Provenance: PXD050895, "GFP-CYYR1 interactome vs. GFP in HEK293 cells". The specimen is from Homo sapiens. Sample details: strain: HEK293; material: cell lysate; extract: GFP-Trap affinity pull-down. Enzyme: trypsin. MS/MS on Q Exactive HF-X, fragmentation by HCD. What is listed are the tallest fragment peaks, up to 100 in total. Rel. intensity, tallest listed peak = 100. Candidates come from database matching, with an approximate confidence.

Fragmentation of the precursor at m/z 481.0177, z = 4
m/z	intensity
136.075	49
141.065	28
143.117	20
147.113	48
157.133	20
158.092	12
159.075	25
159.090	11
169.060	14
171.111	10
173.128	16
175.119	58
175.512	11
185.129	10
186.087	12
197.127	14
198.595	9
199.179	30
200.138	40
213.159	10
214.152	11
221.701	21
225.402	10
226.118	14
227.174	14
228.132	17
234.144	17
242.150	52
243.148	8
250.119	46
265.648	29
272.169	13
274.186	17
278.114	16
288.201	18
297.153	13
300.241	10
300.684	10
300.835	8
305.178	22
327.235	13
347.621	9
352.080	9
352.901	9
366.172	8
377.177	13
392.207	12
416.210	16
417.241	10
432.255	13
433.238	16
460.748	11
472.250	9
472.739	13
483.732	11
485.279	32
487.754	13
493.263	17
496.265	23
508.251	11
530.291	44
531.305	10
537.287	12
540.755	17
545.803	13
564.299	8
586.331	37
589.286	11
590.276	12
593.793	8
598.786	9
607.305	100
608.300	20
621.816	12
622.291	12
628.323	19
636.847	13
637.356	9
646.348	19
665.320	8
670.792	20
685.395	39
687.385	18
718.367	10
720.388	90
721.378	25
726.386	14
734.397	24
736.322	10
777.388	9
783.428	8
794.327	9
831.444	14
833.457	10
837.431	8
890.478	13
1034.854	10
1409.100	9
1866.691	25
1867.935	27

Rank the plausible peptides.
ANGVKPSTVHVISTPQASK (prob. 99%)

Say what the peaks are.
y1 at 147.11; a2 at 158.09; b2-NH3 at 169.06; b2 at 186.09; y2 at 234.14; y5^2 at 265.65; internal PQA at 297.15; y3 at 305.18; y4-NH3 at 416.21; y4 at 433.24; b10-NH3^2 at 487.75; b10^2 at 496.27; y5 at 530.29; b11-NH3^2 at 537.29; b11^2 at 545.80; b13-H2O^2 at 636.85; b13-NH3^2 at 637.36; b14-H2O^2 at 687.39; y7 at 718.37; y14^2 at 726.39; y8 at 831.44; b9-NH3 at 837.43

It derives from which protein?
E3 ubiquitin-protein ligase pellino homolog 2 (PELI2, Q9HAT8), residues 51 to 69.

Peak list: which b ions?
b2, b10 and b11.

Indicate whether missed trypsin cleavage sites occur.
No, none.

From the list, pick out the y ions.
y1, y2, y3, y4, y5, y7, y8 and y14.